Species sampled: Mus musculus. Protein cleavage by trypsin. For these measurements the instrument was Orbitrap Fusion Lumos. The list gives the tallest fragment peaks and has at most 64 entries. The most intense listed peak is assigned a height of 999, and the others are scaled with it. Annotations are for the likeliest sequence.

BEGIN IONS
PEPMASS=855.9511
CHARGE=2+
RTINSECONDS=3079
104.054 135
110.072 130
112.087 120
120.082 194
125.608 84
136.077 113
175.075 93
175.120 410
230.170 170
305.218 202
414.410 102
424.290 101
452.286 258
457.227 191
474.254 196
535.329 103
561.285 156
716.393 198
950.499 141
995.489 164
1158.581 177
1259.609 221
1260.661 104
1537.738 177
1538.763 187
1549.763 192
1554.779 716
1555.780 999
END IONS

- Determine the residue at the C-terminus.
  R = arginine.

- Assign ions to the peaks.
  104.05 → imm(M)
112.09 → imm(R-NH3)
120.08 → imm(F)
136.08 → imm(Y)
175.12 → y1
305.22 → tag ion
424.29 → a1
452.29 → b1
457.23 → y4-NH3
474.25 → y4
535.33 → b2-H2O
561.29 → y5
716.39 → b3
950.50 → b5
1158.58 → y10
1259.61 → y11

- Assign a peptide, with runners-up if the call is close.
  [TMTpro]-FTYFSSLSPMAR - confident, 99%